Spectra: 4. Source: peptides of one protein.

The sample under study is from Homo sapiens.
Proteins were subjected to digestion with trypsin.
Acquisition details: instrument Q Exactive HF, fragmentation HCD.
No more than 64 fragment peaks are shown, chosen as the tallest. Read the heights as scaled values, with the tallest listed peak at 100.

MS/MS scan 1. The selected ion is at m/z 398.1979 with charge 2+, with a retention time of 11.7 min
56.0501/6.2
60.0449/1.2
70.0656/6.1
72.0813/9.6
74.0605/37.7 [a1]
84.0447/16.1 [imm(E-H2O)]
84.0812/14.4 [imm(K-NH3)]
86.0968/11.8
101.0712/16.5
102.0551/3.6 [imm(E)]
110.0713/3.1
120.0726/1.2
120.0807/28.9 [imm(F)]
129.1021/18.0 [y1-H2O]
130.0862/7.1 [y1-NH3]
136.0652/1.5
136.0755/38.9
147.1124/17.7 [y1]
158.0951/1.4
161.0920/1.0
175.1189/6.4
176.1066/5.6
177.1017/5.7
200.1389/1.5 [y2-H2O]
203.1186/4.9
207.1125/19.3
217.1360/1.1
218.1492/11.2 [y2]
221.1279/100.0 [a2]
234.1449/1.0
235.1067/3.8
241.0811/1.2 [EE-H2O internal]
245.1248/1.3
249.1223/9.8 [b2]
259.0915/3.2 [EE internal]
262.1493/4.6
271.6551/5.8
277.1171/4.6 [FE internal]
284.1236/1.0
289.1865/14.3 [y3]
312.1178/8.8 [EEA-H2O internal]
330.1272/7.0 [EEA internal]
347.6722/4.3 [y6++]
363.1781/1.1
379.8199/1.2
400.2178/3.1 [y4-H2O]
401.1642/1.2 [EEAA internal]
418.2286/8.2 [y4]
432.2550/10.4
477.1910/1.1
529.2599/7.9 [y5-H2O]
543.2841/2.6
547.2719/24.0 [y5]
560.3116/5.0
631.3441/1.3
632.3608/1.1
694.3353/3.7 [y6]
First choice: TFEEAAK (99%)

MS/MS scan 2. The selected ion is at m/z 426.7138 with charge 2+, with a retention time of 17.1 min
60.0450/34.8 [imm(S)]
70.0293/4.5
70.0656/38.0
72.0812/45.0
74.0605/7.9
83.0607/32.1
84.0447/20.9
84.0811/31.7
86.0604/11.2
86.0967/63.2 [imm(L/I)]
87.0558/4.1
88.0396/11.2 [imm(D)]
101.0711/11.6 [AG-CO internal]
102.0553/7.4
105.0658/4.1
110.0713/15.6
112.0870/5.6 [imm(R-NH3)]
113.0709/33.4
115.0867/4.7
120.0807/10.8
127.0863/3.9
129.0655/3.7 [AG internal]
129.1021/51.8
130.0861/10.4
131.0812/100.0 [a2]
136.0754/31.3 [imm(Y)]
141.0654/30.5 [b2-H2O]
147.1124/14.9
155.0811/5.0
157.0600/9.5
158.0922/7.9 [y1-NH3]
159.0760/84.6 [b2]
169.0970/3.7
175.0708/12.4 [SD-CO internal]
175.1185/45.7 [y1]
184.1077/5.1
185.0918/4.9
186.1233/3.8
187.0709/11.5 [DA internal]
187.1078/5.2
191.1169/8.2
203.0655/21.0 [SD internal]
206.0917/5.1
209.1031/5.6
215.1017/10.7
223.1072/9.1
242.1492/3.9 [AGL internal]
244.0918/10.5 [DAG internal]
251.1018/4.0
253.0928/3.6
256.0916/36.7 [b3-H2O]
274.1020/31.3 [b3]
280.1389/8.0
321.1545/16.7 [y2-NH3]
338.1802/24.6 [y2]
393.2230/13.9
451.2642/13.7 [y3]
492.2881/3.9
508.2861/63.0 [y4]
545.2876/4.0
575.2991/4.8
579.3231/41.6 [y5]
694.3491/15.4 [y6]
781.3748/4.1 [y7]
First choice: ASDAGLYR (99%)

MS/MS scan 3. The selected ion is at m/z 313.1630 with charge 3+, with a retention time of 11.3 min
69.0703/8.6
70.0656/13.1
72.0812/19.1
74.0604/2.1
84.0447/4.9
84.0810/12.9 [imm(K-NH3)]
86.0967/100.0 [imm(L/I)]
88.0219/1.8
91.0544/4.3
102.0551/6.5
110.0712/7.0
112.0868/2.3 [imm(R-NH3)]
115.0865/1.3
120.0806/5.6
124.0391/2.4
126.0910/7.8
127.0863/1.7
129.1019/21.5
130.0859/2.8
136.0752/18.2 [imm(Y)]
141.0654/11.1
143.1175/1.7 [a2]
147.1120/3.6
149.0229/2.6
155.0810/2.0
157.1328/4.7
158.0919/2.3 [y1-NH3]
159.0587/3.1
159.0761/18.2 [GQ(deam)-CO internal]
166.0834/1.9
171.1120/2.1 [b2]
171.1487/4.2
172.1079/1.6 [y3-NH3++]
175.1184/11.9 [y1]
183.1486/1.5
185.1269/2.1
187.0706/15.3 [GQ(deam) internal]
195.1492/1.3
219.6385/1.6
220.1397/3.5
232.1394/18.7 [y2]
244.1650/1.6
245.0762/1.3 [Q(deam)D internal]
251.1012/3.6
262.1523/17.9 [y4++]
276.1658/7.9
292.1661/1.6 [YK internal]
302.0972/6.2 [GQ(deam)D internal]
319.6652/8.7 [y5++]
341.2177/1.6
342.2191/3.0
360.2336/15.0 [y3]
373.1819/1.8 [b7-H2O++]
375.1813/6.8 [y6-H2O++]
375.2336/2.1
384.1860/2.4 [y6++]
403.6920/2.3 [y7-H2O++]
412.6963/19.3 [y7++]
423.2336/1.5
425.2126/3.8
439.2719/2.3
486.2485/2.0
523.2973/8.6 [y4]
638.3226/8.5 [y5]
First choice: IGQ(deam)DYKGR (99%)

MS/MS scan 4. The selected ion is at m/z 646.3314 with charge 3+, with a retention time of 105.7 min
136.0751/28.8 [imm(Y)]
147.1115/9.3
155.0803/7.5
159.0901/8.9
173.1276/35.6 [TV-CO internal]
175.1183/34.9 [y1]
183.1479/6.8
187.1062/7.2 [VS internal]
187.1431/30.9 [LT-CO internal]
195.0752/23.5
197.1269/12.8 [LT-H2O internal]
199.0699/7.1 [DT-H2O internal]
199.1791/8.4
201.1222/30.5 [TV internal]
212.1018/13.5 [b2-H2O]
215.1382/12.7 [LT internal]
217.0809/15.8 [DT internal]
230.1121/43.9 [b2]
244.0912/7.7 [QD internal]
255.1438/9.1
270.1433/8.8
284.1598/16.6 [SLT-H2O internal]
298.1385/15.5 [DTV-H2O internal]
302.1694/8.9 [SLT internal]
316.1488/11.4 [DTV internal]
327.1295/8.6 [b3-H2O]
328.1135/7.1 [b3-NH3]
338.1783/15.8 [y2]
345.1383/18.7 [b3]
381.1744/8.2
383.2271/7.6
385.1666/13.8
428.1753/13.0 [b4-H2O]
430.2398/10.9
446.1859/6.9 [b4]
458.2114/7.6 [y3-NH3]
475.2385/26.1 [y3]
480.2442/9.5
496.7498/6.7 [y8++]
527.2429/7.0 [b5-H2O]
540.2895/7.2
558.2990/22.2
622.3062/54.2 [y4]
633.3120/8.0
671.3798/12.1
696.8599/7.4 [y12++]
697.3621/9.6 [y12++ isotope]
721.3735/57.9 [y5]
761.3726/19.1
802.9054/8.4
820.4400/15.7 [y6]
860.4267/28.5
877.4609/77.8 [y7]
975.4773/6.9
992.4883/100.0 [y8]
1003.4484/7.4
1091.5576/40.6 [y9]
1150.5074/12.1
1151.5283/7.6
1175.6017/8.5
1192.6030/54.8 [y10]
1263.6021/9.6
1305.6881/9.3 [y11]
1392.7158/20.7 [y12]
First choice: TQDTVSLTVDGVVFHYR (99%)

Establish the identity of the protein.
Versican core protein (VCAN, P13611).